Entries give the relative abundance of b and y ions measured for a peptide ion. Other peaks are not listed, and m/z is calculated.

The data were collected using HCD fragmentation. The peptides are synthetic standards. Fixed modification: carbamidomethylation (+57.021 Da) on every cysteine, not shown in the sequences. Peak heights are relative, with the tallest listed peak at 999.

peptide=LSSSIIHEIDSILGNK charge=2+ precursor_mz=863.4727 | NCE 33
147.113	232	y1+
201.123	251	b2+
261.156	300	y2+
288.155	93	b3+
318.177	663	y3+
375.187	245	b4+
431.261	485	y4+
434.232	51	b8++
488.271	220	b5+
544.345	67	y5+
548.288	16	b10++
563.299	339	y10++
591.804	19	b11++
601.356	54	b6+
619.841	103	y11++
631.377	347	y6+
676.383	34	y12++
719.899	53	y13++
738.414	196	b7+
746.404	231	y7+
763.415	108	y14++
790.420	98	b15++
806.931	104	y15++
859.488	313	y8+
867.457	302	b8+
980.541	141	b9+
988.531	533	y9+
1095.568	268	b10+
1125.590	999	y10+
1182.600	265	b11+
1238.674	466	y11+
1295.684	161	b12+
1351.758	49	y12+
1408.768	140	b13+
1438.790	29	y13+
1465.790	61	b14+
1525.822	28	y14+
1579.833	31	b15+

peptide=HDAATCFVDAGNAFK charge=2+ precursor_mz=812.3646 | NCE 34
147.113	291	y1+
253.093	999	b2+
294.181	270	y2+
324.130	363	b3+
365.218	128	y3+
395.167	257	b4+
451.695	71	b8++
479.261	114	y4+
496.215	101	b5+
509.208	47	b9++
536.283	215	y5+
573.238	26	b11++
607.320	367	y6+
656.246	154	b6+
665.778	60	b13++
722.347	272	y7+
803.314	194	b7+
821.415	131	y8+
902.383	185	b8+
968.484	159	y9+
1017.409	204	b9+
1088.447	78	b10+
1128.514	117	y10+
1145.468	109	b11+
1229.562	190	y11+
1259.511	100	b12+
1300.599	171	y12+
1330.548	75	b13+
1371.636	236	y13+
1486.663	162	y14+

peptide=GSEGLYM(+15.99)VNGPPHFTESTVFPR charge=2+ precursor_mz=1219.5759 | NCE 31
175.119	296	y1+
272.172	999	y2+
331.125	48	b4+
419.240	667	y3+
444.209	244	b5+
518.309	158	y4+
607.272	207	b6+
619.356	182	y5+
659.333	31	y11++
706.388	314	y6+
707.859	380	y12++
736.370	102	y13++
754.308	97	b7+
793.392	266	y14++
835.431	261	y7+
842.926	162	y15++
853.376	93	b8+
916.443	178	y16++
936.479	587	y8+
967.419	53	b9+
997.975	192	y17++
1024.440	109	b10+
1054.517	51	y18++
1083.028	264	y19++
1083.547	525	y9+
1132.520	19	b21++
1147.549	100	y20++
1218.546	20	b12+
1317.659	269	y11+
1355.605	63	b13+
1414.711	629	y12+
1471.733	670	y13+
1502.673	49	b14+
1585.776	744	y14+
1684.844	174	y15+
1732.764	76	b16+
1831.880	39	y16+
1994.943	41	y17+

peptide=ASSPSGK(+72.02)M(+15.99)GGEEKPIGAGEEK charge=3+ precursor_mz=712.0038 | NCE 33
147.113	88	y1+
159.076	89	b2+
246.108	12	b3+
267.132	11	y5++
276.155	164	y2+
343.161	8	b4+
400.711	247	y8++
405.198	12	y3+
462.219	115	y4+
464.759	55	y9++
529.280	27	y10++
533.257	61	y5+
590.278	381	y6+
622.312	22	y12++
650.823	103	y13++
687.331	10	b7+
703.362	77	y7+
724.340	169	y14++
800.415	999	y8+
824.398	80	y15++
852.909	298	y16++
896.425	378	y17++
928.510	83	y9+
944.951	530	y18++
988.467	102	y19++
1031.984	11	y20++
1057.552	80	y10+
1186.595	22	y11+
1243.616	35	y12+
1300.638	138	y13+
1447.673	43	y14+

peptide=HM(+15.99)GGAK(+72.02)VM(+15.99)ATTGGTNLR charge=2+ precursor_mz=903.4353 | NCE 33
175.119	543	y1+
285.102	999	b2+
402.246	184	y3+
470.182	176	b5+
617.337	421	y6+
670.298	267	b6+
718.384	482	y7+
769.366	164	b7+
819.432	663	y8+
890.469	779	y9+
1037.504	634	y10+
1136.573	485	y11+
1336.689	238	y12+
1521.769	733	y15+

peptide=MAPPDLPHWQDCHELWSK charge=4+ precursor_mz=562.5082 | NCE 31
147.113	568	y1+
203.085	564	b2+
234.145	376	y2+
400.208	180	y6++
420.224	288	y3+
480.224	396	y7++
509.226	131	y11+++
533.308	172	y4+
541.577	157	y12+++
572.242	11	b14+++
579.272	38	y13+++
601.767	16	y9++
649.965	988	y15+++
662.351	261	y5+
682.316	999	y16+++
694.806	251	y10++
724.808	19	b12++
763.336	144	y11++
793.337	37	b13++
799.410	133	y6+
811.862	387	y12++
857.859	22	b14++
868.404	159	y13++
925.918	105	y14++
959.440	32	y7+
974.444	639	y15++
1074.467	117	y8+
1202.526	21	y9+
1388.605	92	y10+
1525.664	9	y11+
1622.717	22	y12+

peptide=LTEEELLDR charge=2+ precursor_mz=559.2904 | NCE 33
175.119	641	y1+
215.139	483	b2+
290.146	157	y2+
403.230	343	y3+
516.314	239	y4+
645.357	351	y5+
774.399	558	y6+
903.442	999	y7+
1004.490	644	y8+

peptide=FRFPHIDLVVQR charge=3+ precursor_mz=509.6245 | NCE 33
175.119	213	y1+
303.178	67	y2+
304.177	91	b2+
343.182	671	b5++
399.724	54	b6++
402.246	296	y3+
451.245	164	b3+
457.238	679	b7++
490.288	21	y8++
501.314	343	y4+
513.780	139	b8++
548.298	106	b4+
563.314	44	b9++
614.398	547	y5+
685.357	727	b5+
729.425	999	y6+
842.509	312	y7+
913.468	41	b7+
1026.552	27	b8+

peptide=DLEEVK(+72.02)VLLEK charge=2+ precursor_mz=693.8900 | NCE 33
147.113	330	y1+
229.118	999	b2+
276.155	317	y2+
301.200	28	y5++
358.161	459	b3+
389.239	599	y3+
401.258	47	y6++
450.792	118	y7++
487.203	337	b4+
502.324	617	y4+
586.272	73	b5+
601.392	635	y5+
786.388	66	b6+
801.508	829	y6+
885.456	32	b7+
900.576	610	y7+
1029.619	736	y8+
1158.662	567	y9+

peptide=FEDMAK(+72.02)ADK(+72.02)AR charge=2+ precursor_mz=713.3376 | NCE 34
175.119	262	y1+
246.156	80	y2+
277.118	305	b2+
392.145	711	b3+
416.730	30	y6++
446.272	341	y3+
452.248	36	y7++
523.186	26	b4+
561.299	304	y4+
575.282	24	y9++
594.223	33	b5+
632.336	839	y5+
832.452	792	y6+
903.489	999	y7+
1034.530	394	y8+
1149.557	894	y9+
1278.599	99	y10+

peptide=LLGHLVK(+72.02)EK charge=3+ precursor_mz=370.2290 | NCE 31
147.113	182	y1+
211.132	13	b4++
227.175	51	b2+
267.674	2	b5++
276.155	123	y2+
288.174	2	y4++
344.716	6	y5++
413.245	912	y6++
417.266	3	b7++
421.256	138	b4+
441.756	972	y7++
476.271	331	y3+
481.787	8	b8++
498.298	999	y8++
534.340	17	b5+
575.340	478	y4+
633.408	16	b6+
688.424	576	y5+
825.483	35	y6+
833.524	1	b7+
882.504	60	y7+

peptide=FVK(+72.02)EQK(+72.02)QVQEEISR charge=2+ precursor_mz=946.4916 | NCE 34
175.119	655	y1+
247.144	237	b2+
262.151	758	y2+
375.235	353	y3+
447.260	692	b3+
504.278	410	y4+
576.303	160	b4+
633.320	381	y5+
704.361	414	b5+
761.379	999	y6+
860.447	887	y7+
904.477	206	b6+
988.506	859	y8+
1188.622	763	y9+
1316.680	571	y10+
1445.723	490	y11+
1645.839	115	y12+

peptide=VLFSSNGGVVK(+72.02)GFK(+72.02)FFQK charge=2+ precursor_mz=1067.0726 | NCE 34
147.113	145	y1+
213.160	767	b2+
275.171	188	y2+
360.228	174	b3+
422.240	555	y3+
447.260	72	b4+
569.308	567	y4+
769.424	491	y5+
861.446	80	b9+
916.493	164	y6+
973.514	999	y7+
1173.630	732	y8+
1217.652	76	b12+
1272.699	557	y9+
1428.789	151	y11+
1485.810	187	y12+

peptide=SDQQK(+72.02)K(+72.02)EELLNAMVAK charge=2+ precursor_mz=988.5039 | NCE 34
147.113	286	y1+
203.066	186	b2+
218.150	475	y2+
317.218	311	y3+
331.125	233	b3+
448.259	295	y4+
459.183	382	b4+
519.296	224	y5+
633.339	389	y6+
659.299	285	b5+
672.338	66	b10++
746.423	298	y7+
859.416	83	b6+
859.507	204	y8+
988.550	999	y9+
1117.592	733	y10+
1317.708	466	y11+
1517.824	150	y12+